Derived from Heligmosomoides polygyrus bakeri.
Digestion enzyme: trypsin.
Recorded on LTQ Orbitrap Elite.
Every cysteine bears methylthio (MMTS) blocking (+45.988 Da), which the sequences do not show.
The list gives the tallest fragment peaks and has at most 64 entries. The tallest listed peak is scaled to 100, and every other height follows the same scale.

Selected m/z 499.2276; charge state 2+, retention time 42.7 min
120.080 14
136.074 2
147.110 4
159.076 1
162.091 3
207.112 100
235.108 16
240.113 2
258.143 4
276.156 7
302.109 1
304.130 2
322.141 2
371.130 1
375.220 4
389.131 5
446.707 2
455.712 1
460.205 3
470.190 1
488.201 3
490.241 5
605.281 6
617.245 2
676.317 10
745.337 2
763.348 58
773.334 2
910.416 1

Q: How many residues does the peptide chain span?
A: Residues: 9.

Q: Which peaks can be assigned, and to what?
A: y1 at 147.110, y2 at 276.156, y3 at 375.220, y5 at 605.281, y6 at 676.317, y7 at 763.348, y8 at 910.416, y8 2+ at 455.712, b2 at 235.108, b3 at 322.141, y2-H2O at 258.143, y7-H2O at 745.337, y8-H2O 2+ at 446.707, b3-H2O at 304.130, a2 at 207.112, internal-SA at 159.076, internal-SADD at 389.131, imm. F at 120.080

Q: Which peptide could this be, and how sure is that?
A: SFSADDVEK, confident

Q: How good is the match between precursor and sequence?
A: The expected m/z is 499.2273, making the error +0.6 ppm.

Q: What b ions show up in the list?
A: b2 and b3.

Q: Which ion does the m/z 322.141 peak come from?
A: m/z 322.141 corresponds to b3, i.e. the first 3 residues (SFS), charge 1+.

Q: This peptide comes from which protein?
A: GLOBIN domain-containing protein (HPBE_LOCUS21819, A0A183GH14), residues 73 to 81; number of other genes with the same peptide: 3.